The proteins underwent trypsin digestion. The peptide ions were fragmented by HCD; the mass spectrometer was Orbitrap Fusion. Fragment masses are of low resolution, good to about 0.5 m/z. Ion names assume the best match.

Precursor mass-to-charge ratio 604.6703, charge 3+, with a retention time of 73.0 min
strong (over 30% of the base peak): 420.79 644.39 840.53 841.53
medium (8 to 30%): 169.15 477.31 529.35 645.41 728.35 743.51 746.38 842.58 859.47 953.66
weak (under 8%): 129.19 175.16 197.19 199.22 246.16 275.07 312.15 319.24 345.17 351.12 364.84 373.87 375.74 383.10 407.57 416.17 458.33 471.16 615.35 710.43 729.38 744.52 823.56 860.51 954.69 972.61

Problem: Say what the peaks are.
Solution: 175.16 -> y1 +R; 246.16 -> y2 +A; 345.17 -> y3 +V; 458.33 -> y4 +L; 529.35 -> y5 +A; 644.39 -> y6 +D; 743.51 -> y7 +V; 840.53 -> y8 +P; 420.79 -> y8(2+); 953.66 -> y9 +L; 477.31 -> y9(2+); 746.38 -> b6; 373.87 -> b6(2+); 859.47 -> b7 +I; 972.61 -> b8 +L; 615.35 -> b5-H2O; 728.35 -> b6-H2O; 645.41 -> y6 13C; 744.52 -> y7 13C; 841.53 -> y8 13C; 860.51 -> b7 13C; 954.69 -> y9 13C

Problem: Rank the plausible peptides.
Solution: EKNC[+57.0215]TIILPVDALVAR
Confidence: 90%
Competing matches: none close

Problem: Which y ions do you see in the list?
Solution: y1, y2, y3, y4, y5, y6, y7, y8 and y9.

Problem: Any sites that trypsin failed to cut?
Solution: Count: 1. Location: after K2.